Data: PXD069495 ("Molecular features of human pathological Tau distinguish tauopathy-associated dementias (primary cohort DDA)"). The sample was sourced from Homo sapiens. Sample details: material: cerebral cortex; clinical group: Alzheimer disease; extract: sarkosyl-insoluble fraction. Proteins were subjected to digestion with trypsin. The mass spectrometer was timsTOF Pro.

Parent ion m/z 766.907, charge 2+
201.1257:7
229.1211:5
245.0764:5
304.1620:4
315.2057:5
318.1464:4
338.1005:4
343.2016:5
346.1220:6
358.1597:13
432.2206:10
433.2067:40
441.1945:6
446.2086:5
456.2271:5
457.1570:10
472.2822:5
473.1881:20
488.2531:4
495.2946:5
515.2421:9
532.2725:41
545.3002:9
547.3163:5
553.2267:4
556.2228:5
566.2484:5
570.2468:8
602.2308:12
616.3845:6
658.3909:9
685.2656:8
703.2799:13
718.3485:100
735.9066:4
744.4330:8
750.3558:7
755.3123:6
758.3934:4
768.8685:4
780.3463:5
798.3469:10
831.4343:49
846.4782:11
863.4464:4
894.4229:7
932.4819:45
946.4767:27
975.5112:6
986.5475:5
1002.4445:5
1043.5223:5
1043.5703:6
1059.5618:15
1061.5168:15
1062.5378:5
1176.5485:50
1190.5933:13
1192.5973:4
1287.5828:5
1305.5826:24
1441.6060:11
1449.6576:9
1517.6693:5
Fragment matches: 304.16 -> y2, 432.22 -> y3, 545.30 -> y4, 658.39 -> y5, 946.48 -> y7, 1059.56 -> y8, 1190.59 -> y9, 343.20 -> b4, 456.23 -> b5-18, 315.21 -> a4, 758.39 -> parent-17^2+
First choice: AATVMINC[Propionamide]LLQER (highly likely, 90%)
Modified residues: propionamide on C8 | Monoisotopic mass: 1531.7851 Da | Explained intensity: 14% | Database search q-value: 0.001 | Protein: Maestro heat-like repeat-containing protein family member 1 (MROH1, Q8NDA8) | Organism: Homo sapiens | Observed mass: 1531.799 Da | Residues whose order the peaks leave open: A1-V4, N7-C8, E12-R13